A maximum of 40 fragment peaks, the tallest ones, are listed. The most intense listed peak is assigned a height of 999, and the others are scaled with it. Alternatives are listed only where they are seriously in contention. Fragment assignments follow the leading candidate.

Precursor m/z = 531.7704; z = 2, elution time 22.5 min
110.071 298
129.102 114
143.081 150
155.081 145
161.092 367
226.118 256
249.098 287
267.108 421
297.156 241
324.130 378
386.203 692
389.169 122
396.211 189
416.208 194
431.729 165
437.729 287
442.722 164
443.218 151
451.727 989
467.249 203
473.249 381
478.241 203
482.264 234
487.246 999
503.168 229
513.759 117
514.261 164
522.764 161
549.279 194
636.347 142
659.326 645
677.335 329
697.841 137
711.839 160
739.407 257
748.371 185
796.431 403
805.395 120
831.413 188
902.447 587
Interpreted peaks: 161.092 (y2 +AA), 386.203 (y5 +PGA), 514.261 (y6 +Q), 739.407 (y8 +PK), 796.431 (y9 +G), 467.249 (y10++ +H), 267.108 (b2 +[+42.0106]-SH), 324.130 (b3 +G), 549.279 (b5 +PK), 677.335 (b6 +Q), 831.413 (b8 +PG), 416.208 (b8++), 902.447 (b9 +A), 451.727 (b9++), 487.246 (b10++ +A), 143.081 (y2-H2O), 249.098 (b2-H2O), 659.326 (b6-H2O), 442.722 (b9-H2O++), 443.218 (b9-NH3++), 478.241 (b10-H2O++), 522.764 (precursor-H2O++), 155.081 (internal GP), 226.118 (internal QP), 297.156 (internal PGAA), 110.071 (immonium H)
Top candidate: [+42.0106]-SHGPKQPGAAA
Reliability: near certain
Chemical formula: C45H71N15O15
Theoretical neutral mass: 1061.5254 Da
Matched intensity: 78%
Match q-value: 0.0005
Protein match: SWI/SNF-related matrix-associated actin-dependent regulator of chromatin subfamily E member 1-related (HMG20B, Q9P0W2)
Precursor neutral mass: 1061.526 Da
Residues the ladder does not order: P4-K5, P7-G8

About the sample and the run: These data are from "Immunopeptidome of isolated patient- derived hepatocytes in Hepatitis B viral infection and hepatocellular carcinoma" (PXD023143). Sample: Homo sapiens. Sample details: extract: HLA-I bound peptides (immunoprecipitation). There was no protease digestion in this experiment. Which instrument and fragmentation? Orbitrap Fusion Lumos and HCD.